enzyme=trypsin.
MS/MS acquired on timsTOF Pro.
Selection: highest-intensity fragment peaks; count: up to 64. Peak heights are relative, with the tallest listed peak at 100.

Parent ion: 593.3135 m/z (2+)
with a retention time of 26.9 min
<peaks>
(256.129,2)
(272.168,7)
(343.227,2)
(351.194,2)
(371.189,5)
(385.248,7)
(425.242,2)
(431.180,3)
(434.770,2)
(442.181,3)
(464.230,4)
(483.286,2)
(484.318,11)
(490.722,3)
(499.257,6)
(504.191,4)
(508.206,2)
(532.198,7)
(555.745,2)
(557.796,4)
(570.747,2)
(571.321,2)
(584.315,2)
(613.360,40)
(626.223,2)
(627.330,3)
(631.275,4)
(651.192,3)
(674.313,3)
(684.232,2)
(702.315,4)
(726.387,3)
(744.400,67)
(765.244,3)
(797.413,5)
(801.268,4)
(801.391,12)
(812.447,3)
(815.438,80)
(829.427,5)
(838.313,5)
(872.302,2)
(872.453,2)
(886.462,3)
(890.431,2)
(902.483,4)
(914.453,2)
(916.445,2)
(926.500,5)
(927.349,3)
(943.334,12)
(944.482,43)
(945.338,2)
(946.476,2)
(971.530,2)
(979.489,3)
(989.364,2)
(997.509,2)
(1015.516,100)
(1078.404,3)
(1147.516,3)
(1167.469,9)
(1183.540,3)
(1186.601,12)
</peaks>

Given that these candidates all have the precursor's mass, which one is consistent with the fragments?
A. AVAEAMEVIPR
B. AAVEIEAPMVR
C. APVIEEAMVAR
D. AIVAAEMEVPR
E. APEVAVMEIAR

A; AVAEAMEVIPR. b and y ions matched in the spectrum: 11 for A, 4 for B, 1 for C, 3 for D and 1 for E.

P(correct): 99%
Fragment matches: [(272.17, "y2 +PR"), (385.25, "y3 +I"), (484.32, "y4 +V"), (613.36, "y5 +E"), (744.40, "y6 +M"), (815.44, "y7 +A"), (944.48, "y8 +E"), (1015.52, "y9 +A"), (557.80, "y10++ +V"), (371.19, "b4"), (702.32, "b7 +AME"), (914.45, "b9 +VI"), (726.39, "y6-H2O"), (797.41, "y7-H2O"), (464.23, "y8-NH3++"), (997.51, "y9-H2O"), (499.26, "y9-H2O++"), (674.31, "a7"), (886.46, "a9"), (584.32, "precursor-H2O++")]